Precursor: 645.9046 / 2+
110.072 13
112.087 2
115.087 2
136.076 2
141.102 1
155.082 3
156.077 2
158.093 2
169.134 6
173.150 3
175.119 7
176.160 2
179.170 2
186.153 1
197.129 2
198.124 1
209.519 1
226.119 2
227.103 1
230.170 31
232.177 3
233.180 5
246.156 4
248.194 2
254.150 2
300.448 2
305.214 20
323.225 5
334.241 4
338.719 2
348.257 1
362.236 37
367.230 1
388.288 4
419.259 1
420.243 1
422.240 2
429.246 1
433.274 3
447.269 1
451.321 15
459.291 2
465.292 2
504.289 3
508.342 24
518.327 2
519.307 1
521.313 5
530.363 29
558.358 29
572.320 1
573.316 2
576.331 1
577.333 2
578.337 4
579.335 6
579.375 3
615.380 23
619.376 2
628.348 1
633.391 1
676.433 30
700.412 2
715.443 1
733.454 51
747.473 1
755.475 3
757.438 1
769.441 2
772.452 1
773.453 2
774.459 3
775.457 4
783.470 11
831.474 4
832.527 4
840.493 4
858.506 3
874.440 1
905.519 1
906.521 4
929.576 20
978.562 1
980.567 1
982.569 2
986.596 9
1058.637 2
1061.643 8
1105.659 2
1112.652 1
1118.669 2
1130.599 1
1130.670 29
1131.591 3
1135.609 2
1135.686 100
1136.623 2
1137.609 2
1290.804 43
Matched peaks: 155.082 is int GP, 169.134 is int PV-CO, 197.129 is int PV, 226.119 is int GPA, 254.150 is int PVG, 305.214 is cleaved tag, 334.241 is a1, 338.719 is y4++, 362.236 is b1, 367.230 is y5++, 422.240 is int PVGPA, 451.321 is y1, 459.291 is b2, 465.292 is y7++, 508.342 is y2, 530.363 is a3, 558.358 is b3, 579.375 is y3, 615.380 is b4, 676.433 is y4, 733.454 is y5, 755.475 is a6, 783.470 is b6, 832.527 is y6, 840.493 is b7, 929.576 is y7, 1290.804 is precursor
Best match: (tmtpro)-GPVGPAGK(tmtpro) (0.99)
PTMs: a TMTpro tag on the N-terminus and a TMTpro tag on K8 | Precursor error: -0.5 ppm | Matched intensity: 53% | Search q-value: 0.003 | Peptide ends: one end was not made by the enzyme

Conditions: Source species: Homo sapiens. Digestion enzyme: trypsin. The mass spectrometer was Q Exactive HF-X. Where isotope peaks gave a fragment's charge, it was converted to its singly charged m/z.